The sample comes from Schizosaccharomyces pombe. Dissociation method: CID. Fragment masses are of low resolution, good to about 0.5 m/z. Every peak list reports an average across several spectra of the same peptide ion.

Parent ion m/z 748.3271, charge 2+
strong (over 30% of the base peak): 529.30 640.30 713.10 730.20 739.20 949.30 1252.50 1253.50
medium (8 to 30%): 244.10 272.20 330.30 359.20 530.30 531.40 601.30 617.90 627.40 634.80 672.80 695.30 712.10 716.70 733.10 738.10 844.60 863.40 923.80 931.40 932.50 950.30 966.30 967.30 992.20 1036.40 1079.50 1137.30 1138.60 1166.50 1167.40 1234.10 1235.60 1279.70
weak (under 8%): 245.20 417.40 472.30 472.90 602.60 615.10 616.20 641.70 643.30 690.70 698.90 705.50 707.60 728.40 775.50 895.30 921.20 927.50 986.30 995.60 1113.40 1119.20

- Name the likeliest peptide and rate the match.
  SELSSEM(ox)DELDPK (confidence 99%)

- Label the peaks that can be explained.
  244.10 (y2); 330.30 (b3); 359.20 (y3); 417.40 (b4); 472.30 (y4); 601.30 (y5); 640.30 (y11²⁺); 739.20 (p-H2O²⁺); 863.40 (y7); 895.30 (b8); 1079.50 (y9); 1166.50 (y10); 1167.40 (y10 iso1); 1252.50 (b11); 1253.50 (b11 iso1); 1279.70 (y11)

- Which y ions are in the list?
  y2, y3, y4, y5, y7, y9, y10 and y11.

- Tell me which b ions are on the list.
  b3, b4, b8 and b11.

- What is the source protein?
  Structural maintenance of chromosomes protein 3 (psm3, O42649), residues 769 to 781.

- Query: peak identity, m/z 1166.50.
  m/z 1166.50 is y10: the last 10 residues (SSEMDELDPK), charge 1+.